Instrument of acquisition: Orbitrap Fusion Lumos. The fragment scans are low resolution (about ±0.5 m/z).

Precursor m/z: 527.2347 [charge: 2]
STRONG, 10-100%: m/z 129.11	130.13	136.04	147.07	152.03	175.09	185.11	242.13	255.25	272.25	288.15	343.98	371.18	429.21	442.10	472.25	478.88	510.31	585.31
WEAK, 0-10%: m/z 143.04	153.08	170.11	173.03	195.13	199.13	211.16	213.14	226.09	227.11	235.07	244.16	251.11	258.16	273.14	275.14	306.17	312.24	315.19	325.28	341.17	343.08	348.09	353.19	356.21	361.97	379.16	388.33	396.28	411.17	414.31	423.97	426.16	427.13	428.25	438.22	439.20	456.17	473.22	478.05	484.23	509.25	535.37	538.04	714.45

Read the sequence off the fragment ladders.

Neutral precursor mass: 1052.455 Da, from m/z 527.2347 at charge 2+.

y series from the C-terminal end, starting value H2O + H+ (19.018):
y1 175.09: +156.07 = R
y2 272.25: +97.16 = P
y3 371.18: +98.93 = V
y4 472.25: +101.07 = T
y5 585.31: +113.06 = L/I
y6 714.45: +129.14 = E
The gap from the last y ion to the whole peptide (MH+) is 339.01, which corresponds to a gap (residues unknown)

Result: [gap 339.01]ELTVPR, incomplete where a mass is shown. Mass does not tell L from I, so L stands for either.

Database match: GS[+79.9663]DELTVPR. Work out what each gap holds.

- GS[+79.9663]D: calculated 339.047, observed 339.01
Its calculated mass is 1052.454 Da, and the precursor gives 1052.455.

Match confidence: near certain
What each peak is: 175.09 y(1), 242.13 b(3)-H3PO4, 272.25 y(2), 353.19 y(3)-H2O, 371.18 y(3), 472.25 y(4), 473.22 y(4) isotope, 484.23 b(5)-H3PO4, 585.31 y(5), 714.45 y(6)